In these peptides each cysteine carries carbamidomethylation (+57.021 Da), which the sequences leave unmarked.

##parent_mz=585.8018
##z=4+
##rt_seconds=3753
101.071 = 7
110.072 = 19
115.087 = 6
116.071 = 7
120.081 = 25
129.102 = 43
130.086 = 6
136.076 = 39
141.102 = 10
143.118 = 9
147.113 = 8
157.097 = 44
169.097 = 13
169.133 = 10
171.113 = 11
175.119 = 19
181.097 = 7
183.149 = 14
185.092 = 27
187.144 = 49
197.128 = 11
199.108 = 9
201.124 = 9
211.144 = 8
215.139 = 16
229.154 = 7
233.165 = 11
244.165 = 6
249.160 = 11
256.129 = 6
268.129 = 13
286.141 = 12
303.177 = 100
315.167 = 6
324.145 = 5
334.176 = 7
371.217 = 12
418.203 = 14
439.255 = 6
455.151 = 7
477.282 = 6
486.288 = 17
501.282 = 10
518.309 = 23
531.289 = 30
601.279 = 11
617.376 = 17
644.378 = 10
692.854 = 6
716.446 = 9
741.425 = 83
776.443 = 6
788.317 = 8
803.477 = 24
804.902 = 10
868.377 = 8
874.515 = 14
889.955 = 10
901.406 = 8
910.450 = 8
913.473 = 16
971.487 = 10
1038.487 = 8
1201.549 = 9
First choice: SPTLYGISHDDLKGDPLLDQR (99%)
Mods: none | Precursor mass error: +1.0 ppm | Precursor neutral mass: 2339.178 Da
Labelled peaks: Q immonium (101.07), H immonium (110.07), Y immonium (136.08), internal GI-28 (143.12), a2 (157.10), internal GI (171.11), y1 (175.12), internal PT-18 (181.10), internal PL-28 (183.15), b2 (185.09), internal TL-28 (187.14), internal TL-18 (197.13), internal PT (199.11), internal IS (201.12), internal PL (211.14), internal TL (215.14), b3-18 (268.13), b3 (286.14), y2 (303.18), internal LYG (334.18), y6^2 (371.22), y3 (418.20), internal DPLL (439.26), internal SHDD (455.15), y4 (531.29), y5 (644.38), y12^2 (692.85), y6 (741.43), y14^2 (804.90), y16^2 (889.96), y8 (913.47), y17^2 (971.49)

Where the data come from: Sample source (organism): Homo sapiens. Experimental condition: strain: VCaP; material: prostate cancer cell line. Proteins were digested with trypsin. For these measurements the instrument was Q Exactive Plus and fragmentation was done by HCD.